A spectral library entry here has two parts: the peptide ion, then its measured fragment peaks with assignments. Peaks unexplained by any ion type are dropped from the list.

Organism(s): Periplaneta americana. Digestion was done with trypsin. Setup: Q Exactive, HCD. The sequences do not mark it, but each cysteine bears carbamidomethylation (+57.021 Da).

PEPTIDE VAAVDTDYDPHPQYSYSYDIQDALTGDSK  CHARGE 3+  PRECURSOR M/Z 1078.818
    (110.071 4) "imm. H"
    (143.118 45) "a2"
    (171.113 89) "b2"
    (207.125 3) "int. PH-CO"
    (234.145 19) "y2"
    (235.120 19) "int. PH"
    (242.150 100) "b3"
    (286.141 15) "int. AVD"
    (313.224 29) "a4"
    (332.107 4) "int. DTD"
    (341.219 5) "b4"
    (357.177 6) "int. DIQ"
    (406.194 11) "y4"
    (456.247 4) "b5"
    (507.242 17) "y5"
    (620.324 6) "y6"
    (672.313 5) "b7"
    (691.359 19) "y7"
    (806.375 13) "y8"
    (835.378 4) "b8"
    (917.428 5) "y9-NH3"
    (934.440 17) "y9"
    (1025.961 19) "y18^2"
    (1047.515 13) "y10"
    (1134.494 11) "y20-NH3^2"
    (1143.020 77) "y20^2"
    (1162.548 12) "y11"
    (1325.607 5) "y12"
    (1339.566 4) "y23^2"
    (1412.655 4) "y13"
    (1439.094 5) "y25-NH3^2"
    (1447.627 25) "y25^2"
    (2050.896 21) "y18"
Confidence: near certain, 99%

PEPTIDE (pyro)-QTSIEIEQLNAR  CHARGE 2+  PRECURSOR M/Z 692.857
    (173.129 19) "int. SI-CO"
    (175.120 6) "y1"
    (201.124 5) "int. SI"
    (213.089 3) "b2"
    (215.140 15) "int. IE-CO"
    (243.135 15) "int. IE"
    (246.158 4) "y2"
    (330.167 6) "int. SIE"
    (360.200 26) "y3"
    (385.209 50) "a4"
    (395.194 25) "b4-H2O"
    (413.203 50) "b4"
    (473.285 25) "y4"
    (542.245 22) "b5"
    (601.342 45) "y5"
    (713.355 7) "y6-NH3"
    (730.386 100) "y6"
    (843.471 82) "y7"
    (954.491 20) "y8-H2O"
    (972.512 76) "y8"
Confidence: near certain, 99%

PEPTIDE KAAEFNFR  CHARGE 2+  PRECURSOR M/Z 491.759
    (120.080 6) "imm. F"
    (175.119 9) "y1"
    (200.140 7) "b2"
    (483.245 18) "precursor-NH3^2"
    (583.296 15) "y4"
    (712.342 9) "y5"
    (783.379 74) "y6"
    (854.413 100) "y7"
Confidence: near certain, 99%